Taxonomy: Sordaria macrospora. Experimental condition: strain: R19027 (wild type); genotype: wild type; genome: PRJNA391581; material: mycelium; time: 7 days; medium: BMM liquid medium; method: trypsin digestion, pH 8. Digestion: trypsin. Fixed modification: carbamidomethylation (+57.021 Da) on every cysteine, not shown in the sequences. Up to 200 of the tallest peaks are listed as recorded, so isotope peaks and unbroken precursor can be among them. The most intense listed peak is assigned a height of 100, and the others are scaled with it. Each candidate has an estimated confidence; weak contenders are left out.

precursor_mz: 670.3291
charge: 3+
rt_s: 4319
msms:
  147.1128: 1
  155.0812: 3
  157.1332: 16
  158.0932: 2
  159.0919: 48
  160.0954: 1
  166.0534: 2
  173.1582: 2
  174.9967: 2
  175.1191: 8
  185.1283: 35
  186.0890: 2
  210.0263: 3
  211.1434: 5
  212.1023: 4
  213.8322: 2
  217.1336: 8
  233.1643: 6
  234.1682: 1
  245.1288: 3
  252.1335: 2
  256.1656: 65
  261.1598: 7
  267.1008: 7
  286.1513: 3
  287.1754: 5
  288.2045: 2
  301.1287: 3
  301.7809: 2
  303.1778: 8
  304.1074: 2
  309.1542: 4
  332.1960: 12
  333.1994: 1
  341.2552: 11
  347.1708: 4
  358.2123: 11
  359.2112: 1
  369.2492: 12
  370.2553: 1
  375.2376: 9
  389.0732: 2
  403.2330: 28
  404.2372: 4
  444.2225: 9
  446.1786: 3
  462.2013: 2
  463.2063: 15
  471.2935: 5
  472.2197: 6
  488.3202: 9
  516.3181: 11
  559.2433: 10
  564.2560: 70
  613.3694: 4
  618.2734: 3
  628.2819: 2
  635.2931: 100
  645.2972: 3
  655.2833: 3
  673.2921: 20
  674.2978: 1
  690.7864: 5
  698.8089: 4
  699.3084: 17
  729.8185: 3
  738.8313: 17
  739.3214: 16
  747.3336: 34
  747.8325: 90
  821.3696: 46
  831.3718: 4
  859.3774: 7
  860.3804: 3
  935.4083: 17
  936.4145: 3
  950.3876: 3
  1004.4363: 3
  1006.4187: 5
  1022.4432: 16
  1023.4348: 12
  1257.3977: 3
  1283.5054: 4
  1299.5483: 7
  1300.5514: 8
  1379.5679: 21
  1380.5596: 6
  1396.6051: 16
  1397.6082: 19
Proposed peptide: IAALFPPGGYSNWATCQR
P(correct): 99%
PTMs: only the fixed ones
Formula: C91H133N25O25S
Monoisotopic mass: 2007.9625 Da
Mass error: +1.5 ppm
Matched intensity: 71%
Backbone bonds with an ion: 14 of 17
Precursor neutral mass: 2007.965 Da
Order not fixed by the main ion series: I1-A2, G8-Y10
Assignments: 175.1191 (y1 +R) | 303.1778 (y2 +Q) | 463.2063 (y3 +C) | 564.2560 (y4 +T) | 635.2931 (y5 +A) | 821.3696 (y6 +W) | 935.4083 (y7 +N) | 1022.4432 (y8 +S) | 1299.5483 (y11 +GGY) | 1396.6051 (y12 +P) | 698.8089 (y12²⁺) | 747.3336 (y13²⁺ +P) | 185.1283 (b2 +IA) | 256.1656 (b3 +A) | 369.2492 (b4 +L) | 516.3181 (b5 +F) | 613.3694 (b6 +P) | 158.0932 (y1-NH3) | 286.1513 (y2-NH3) | 446.1786 (y3-NH3) | 1004.4363 (y8-H2O) | 1379.5679 (y12-NH3) | 157.1332 (a2) | 341.2552 (a4) | 488.3202 (a5) | 155.0812 (internal PG) | 212.1023 (internal PGG) | 217.1336 (internal FP-CO) | 233.1643 (internal LF-CO) | 245.1288 (internal FP) | 252.1335 (internal PPG) | 261.1598 (internal LF) | 301.1287 (internal NW) | 309.1542 (internal PPGG) | 332.1960 (internal ALF) | 358.2123 (internal LFP) | 403.2330 (internal AALF) | 462.2013 (internal PGGYS) | 472.2197 (internal PPGGY) | 159.0919 (W immonium) | 160.0954 (W immonium M+1) | 234.1682 (internal LF-CO M+1) | 333.1994 (internal ALF M+1) | 370.2553 (b4 M+1) | 404.2372 (internal AALF M+1) | 936.4145 (y7 M+1) | 1300.5514 (y11 M+1) | 1380.5596 (y12-NH3 M+1) | 1397.6082 (y12 M+1)